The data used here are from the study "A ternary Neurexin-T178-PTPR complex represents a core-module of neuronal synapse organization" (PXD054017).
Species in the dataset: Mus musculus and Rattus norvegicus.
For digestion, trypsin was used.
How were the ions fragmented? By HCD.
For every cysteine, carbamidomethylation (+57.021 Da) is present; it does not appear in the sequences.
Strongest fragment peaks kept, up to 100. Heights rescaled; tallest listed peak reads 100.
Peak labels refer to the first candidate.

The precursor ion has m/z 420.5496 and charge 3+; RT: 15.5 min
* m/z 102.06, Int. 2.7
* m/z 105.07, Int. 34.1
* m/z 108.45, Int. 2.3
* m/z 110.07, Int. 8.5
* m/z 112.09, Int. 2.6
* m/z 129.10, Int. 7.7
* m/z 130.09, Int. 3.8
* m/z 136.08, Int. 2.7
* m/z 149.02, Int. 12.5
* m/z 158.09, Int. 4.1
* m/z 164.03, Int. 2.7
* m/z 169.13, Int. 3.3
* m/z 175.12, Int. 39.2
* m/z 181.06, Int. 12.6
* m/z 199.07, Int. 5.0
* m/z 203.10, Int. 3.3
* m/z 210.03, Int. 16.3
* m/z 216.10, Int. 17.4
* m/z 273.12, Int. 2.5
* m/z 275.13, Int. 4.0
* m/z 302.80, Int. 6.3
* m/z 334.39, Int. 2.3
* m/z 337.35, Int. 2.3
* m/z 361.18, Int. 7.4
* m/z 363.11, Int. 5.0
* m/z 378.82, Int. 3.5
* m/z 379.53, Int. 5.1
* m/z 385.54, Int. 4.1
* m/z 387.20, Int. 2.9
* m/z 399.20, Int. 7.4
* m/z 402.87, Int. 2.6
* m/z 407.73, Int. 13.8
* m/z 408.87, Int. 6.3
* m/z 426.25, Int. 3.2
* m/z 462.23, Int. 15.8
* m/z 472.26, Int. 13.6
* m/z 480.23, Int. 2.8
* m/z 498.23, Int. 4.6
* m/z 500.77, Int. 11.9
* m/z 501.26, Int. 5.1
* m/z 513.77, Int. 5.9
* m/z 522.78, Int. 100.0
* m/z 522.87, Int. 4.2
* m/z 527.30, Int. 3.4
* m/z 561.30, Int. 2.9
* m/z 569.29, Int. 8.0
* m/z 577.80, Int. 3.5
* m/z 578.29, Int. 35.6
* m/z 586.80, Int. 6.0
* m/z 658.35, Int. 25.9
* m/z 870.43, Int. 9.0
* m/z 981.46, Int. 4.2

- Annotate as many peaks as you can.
  175.12 [y1], 361.18 [y3], 462.23 [y4], 561.30 [y5], 658.35 [y6], 407.73 [y7²⁺], 472.26 [y8²⁺], 522.78 [y9²⁺], 586.80 [y10²⁺], 216.10 [b2], 158.09 [y1-NH3], 273.12 [y2-NH3], 513.77 [y9-H2O²⁺], 577.80 [y10-H2O²⁺], 578.29 [y10-NH3²⁺], 199.07 [b2-NH3], 387.20 [int TER], 102.06 [imm. E], 112.09 [imm. R-NH3]

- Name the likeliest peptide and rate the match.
  #1 SQTERPVTADR, 99%

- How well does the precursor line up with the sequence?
  Referenced to the computed m/z of 420.5495, the error is +0.3 ppm.

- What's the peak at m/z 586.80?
  The ion observed at m/z 586.80 is y10²⁺. It represents the last 10 residues (QTERPVTADR), charge 2+.

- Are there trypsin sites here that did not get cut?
  No site was missed.